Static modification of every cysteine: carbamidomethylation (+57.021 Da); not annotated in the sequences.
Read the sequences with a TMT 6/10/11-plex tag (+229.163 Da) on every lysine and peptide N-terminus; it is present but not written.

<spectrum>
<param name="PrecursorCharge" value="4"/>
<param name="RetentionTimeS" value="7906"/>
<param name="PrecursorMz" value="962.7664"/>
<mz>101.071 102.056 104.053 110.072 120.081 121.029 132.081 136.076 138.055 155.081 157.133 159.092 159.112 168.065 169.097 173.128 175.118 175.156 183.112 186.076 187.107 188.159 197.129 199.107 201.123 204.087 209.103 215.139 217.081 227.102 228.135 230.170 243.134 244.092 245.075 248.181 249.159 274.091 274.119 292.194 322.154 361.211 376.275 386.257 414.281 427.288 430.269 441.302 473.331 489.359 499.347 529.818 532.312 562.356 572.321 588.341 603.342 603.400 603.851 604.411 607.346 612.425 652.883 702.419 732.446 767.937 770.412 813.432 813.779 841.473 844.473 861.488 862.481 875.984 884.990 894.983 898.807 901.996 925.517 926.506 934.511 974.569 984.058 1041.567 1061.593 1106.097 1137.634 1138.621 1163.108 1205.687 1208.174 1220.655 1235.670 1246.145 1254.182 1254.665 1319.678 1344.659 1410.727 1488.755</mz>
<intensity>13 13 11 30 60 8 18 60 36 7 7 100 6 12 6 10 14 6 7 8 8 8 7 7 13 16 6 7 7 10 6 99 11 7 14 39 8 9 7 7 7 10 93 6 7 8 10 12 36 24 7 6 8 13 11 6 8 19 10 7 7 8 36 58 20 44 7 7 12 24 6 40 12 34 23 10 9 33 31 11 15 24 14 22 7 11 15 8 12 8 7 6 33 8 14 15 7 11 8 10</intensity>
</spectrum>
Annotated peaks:
  102.056 Imm-E
  104.053 Imm-M
  120.081 Imm-F
  136.076 Imm-Y
  159.092 Imm-W
  159.112 internal SV-CO
  169.097 internal SV-H2O
  173.128 internal LS-CO
  183.112 internal LS-H2O
  187.107 internal SV
  201.123 internal LS
  215.139 internal LE-CO
  217.081 internal DE-CO
  228.135 internal NL
  230.170 intact tag
  243.134 internal LE
  244.092 internal EN
  245.075 internal DE
  274.119 internal SW
  376.275 y1+
  489.359 y2+
  529.818 b5++
  572.321 b3+
  603.342 b6++
  603.400 y3+
  652.883 b7++
  702.419 b8++
  732.446 y4+
  767.937 b9++
  841.473 b10++
  844.473 y5-NH3+
  861.488 y5+
  875.984 b11-H2O++
  884.990 b11++
  925.517 b12-H2O++
  934.511 b12++
  974.569 y6+
  984.058 b13++
  1041.567 b14++
  1106.097 b15++
  1137.634 y7+
  1163.108 b16++
  1205.687 b6+
  1254.182 b18-H2O++
  1254.665 b18-NH3++
  1410.727 y9+
Candidates, best first:
#1 NIDKEFVVMFSVVDENLSWYLEENIK, probability 99%
PTMs: only the fixed ones; Chemical formula: C169[13C]12H278N35[15N]3O51S; Share of listed intensity explained: 63%; Cleavages seen: 21 of 25; Protein match: ferroxidase (CP, A0A3Q1NJB1); Position in protein: 212-237; Neutral mass: 3847.036 Da

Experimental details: Sample origin: Bos taurus. Sample conditions: material: serum. The digest was prepared with trypsin. Instrument of acquisition: Q Exactive.